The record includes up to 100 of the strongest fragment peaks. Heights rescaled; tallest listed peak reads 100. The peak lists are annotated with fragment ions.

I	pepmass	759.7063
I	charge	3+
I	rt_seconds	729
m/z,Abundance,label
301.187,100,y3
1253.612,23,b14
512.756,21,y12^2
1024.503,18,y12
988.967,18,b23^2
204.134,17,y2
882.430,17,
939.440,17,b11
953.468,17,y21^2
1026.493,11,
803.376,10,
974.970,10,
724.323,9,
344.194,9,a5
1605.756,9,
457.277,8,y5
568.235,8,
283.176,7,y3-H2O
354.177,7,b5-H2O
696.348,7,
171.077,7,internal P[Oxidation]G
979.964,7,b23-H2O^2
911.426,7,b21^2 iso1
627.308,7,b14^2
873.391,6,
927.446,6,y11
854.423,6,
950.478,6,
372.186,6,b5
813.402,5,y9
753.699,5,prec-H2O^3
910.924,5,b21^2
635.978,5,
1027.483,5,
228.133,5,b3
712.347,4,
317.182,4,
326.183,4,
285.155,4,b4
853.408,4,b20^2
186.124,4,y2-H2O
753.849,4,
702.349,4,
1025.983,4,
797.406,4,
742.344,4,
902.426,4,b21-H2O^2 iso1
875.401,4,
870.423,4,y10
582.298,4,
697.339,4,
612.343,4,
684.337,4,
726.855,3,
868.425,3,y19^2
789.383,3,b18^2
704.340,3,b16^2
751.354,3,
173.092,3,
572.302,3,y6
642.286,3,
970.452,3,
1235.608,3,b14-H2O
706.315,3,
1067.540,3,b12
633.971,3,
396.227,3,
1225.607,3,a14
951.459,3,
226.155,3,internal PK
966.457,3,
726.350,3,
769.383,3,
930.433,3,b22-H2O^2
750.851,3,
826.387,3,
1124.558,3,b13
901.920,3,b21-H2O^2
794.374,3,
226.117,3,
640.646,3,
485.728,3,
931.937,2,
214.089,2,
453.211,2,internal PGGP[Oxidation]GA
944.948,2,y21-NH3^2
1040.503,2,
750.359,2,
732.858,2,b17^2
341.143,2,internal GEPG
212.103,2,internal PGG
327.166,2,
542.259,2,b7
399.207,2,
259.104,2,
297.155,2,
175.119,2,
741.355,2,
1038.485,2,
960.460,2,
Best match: GGLGSP[Oxidation]GPKGDKGEPGGP[Oxidation]GADGVPGK
Confidence: likely, 70%
Other candidates: something unlisted (long shot, 30%)
Measured neutral mass: 2276.097 Da

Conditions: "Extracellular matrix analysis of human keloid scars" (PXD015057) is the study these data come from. This sample is of Homo sapiens origin. Sample conditions: material: dermis (de-epithelialized skin); extract: 4 M guanidine hydrochloride (integral ECM fraction). Enzyme used for proteolysis: trypsin. Source instrument: Q Exactive.